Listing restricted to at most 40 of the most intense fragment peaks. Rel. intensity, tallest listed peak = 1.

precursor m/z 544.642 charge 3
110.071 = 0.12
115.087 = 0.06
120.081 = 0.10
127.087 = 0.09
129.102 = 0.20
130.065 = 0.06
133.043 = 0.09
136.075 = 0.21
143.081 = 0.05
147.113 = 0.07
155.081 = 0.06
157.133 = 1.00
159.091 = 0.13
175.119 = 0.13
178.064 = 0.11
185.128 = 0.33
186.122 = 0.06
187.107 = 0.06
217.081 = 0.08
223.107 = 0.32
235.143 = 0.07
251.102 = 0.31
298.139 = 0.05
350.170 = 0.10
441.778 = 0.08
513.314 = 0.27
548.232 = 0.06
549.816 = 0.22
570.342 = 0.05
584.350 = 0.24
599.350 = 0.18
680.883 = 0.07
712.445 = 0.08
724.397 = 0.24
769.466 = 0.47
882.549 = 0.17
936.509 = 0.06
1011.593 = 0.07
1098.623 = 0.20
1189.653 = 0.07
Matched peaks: 136.075 (imm Y), 157.133 (a(2)), 175.119 (y(1)), 185.128 (b(2)), 186.122 (int(GK)), 187.107 (int(VS)), 217.081 (int(SE)), 223.107 (int(SY-CO)), 251.102 (int(SY)), 350.170 (int(SYV)), 441.778 (y(8)++), 513.314 (y(4)), 549.816 (y(10)++), 584.350 (y(5)), 599.350 (y(11)++), 680.883 (y(12)++), 712.445 (y(6)), 724.397 (y(13)++), 769.466 (y(7)), 882.549 (y(8)), 1011.593 (y(9)), 1098.623 (y(10))
Candidate: ALSYVSEIGKAPLQR (prob. 99%)
PTMs: none
Intensity explained: 76%
Bonds covered: 11 of 14
Protein: BPI fold-containing family B member 2 (BPIFB2, Q8N4F0)
Precursor neutral mass: 1630.904 Da

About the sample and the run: This sample is of Homo sapiens origin. Sample details: material: urine; clinical group: healthy; extract: protein fraction (ultrafiltration retentate, digested); fraction: fraction 6; method: LC-MS/MS, Q Exactive. Precursors were fragmented using HCD.